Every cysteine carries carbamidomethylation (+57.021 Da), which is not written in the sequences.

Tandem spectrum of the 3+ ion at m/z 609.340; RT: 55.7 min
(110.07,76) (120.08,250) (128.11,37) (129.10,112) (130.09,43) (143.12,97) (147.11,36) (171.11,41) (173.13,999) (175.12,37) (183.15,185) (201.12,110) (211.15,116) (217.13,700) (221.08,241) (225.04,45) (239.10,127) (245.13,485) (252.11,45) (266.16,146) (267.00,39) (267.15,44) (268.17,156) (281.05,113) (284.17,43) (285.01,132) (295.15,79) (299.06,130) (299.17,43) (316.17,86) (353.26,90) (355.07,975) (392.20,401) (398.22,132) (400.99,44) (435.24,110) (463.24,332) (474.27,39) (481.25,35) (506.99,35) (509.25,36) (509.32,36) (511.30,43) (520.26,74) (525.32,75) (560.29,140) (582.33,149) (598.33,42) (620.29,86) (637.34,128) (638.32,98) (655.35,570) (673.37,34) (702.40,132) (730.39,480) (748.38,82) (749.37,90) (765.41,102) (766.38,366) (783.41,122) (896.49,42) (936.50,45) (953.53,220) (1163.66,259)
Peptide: SLPFFAPLGLQGSINHK
Assignment confidence: secure
Could also be: -
Mods: none; Protein: Gasdermin-A (GSDMA, Q96QA5); Protein positions: 176-192; Measured neutral mass: 1824.998 Da
Fragment assignments:
m/z 110.07: immonium H
m/z 120.08: immonium F
m/z 129.10: y1-H2O
m/z 130.09: y1-NH3
m/z 147.11: y1
m/z 173.13: a2
m/z 201.12: b2
m/z 266.16: y2-H2O
m/z 267.15: y2-NH3
m/z 268.17: internal-PLG
m/z 284.17: y2
m/z 299.17: internal-GLQ
m/z 316.17: internal-FAP
m/z 392.20: internal-PFF
m/z 398.22: y3
m/z 463.24: internal-PFFA
m/z 511.30: y4
m/z 560.29: internal-PFFAP
m/z 582.33: y11++
m/z 598.33: y5
m/z 637.34: y6-H2O
m/z 638.32: y6-NH3
m/z 655.35: y6
m/z 673.37: internal-PFFAPL
m/z 765.41: y7-H2O
m/z 766.38: y7-NH3
m/z 783.41: y7
m/z 896.49: y8
m/z 936.50: y9-NH3
m/z 953.53: y9
m/z 1163.66: y11

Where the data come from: This one is from Homo sapiens. The technique used to fragment the peptides was HCD.